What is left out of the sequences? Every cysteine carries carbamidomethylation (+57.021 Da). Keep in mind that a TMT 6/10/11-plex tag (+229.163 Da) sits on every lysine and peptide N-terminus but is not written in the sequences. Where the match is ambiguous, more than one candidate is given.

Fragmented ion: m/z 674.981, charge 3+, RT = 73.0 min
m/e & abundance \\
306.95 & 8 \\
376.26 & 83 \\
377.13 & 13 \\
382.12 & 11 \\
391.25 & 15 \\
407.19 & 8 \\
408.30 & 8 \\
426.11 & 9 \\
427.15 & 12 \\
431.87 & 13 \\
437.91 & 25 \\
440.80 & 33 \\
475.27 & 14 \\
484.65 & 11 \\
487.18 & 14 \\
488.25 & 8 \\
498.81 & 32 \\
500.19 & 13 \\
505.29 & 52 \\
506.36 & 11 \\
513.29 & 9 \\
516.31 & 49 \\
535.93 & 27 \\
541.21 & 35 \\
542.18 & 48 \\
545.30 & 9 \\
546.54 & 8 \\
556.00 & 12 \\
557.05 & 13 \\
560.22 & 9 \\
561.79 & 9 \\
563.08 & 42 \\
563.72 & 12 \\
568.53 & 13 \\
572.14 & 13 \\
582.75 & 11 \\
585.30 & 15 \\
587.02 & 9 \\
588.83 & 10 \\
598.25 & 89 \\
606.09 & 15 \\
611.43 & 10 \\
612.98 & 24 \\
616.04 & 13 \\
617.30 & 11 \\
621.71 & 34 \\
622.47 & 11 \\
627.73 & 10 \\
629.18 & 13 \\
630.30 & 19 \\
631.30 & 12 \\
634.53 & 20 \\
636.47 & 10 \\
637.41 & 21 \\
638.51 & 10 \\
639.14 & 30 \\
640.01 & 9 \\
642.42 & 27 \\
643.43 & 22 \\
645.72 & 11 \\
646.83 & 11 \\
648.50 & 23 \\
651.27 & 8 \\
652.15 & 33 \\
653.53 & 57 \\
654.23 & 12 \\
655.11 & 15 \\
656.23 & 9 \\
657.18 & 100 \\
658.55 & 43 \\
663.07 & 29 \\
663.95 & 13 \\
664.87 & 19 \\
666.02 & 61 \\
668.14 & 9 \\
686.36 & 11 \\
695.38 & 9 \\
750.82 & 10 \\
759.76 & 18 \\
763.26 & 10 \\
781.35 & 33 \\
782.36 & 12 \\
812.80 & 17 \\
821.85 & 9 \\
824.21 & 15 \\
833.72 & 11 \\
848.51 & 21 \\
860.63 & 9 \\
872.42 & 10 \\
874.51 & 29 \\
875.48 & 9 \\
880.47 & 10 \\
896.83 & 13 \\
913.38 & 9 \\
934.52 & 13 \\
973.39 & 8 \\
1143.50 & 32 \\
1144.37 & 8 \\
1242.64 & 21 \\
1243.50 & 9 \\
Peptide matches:
1) EM[+15.9949]DYETEVEM[+15.9949]EK | confident, 99%
PTMs: oxidation on M2 and oxidation on M10
Elemental formula: C79[13C]8H137N15[15N]2O33S2
Share of listed intensity explained: 22%
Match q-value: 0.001
Protein match: Nuclear pore complex protein Nup160 (NUP160, Q12769)
Observed mass: 2021.921 Da
Peak labels: {"y1": 376.26, "y1 iso1": 377.13, "y5²⁺": 440.80, "b6-H2O²⁺": 498.81, "y2": 505.29, "y2 iso1": 506.36, "y7²⁺": 556.00, "b8²⁺": 621.71, "y3": 652.15, "b9²⁺": 686.36, "b10²⁺ or y10²⁺": 759.76, "y4": 781.35, "y4 iso1": 782.36, "y5": 880.47, "b5": 913.38, "b7": 1143.50, "b7 iso1": 1144.37}

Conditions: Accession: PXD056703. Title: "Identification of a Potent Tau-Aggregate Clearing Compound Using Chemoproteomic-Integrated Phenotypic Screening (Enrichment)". Sample from Homo sapiens. Recorded for this sample: strain: SH-SY5Y; material: cell lysate; extract: streptavidin enrichment of probe-labelled proteins. The protease used was trypsin. For these measurements the instrument was Orbitrap Fusion Lumos and fragmentation was done by CID. Fragments were measured at unit resolution, so match them within 0.5 m/z.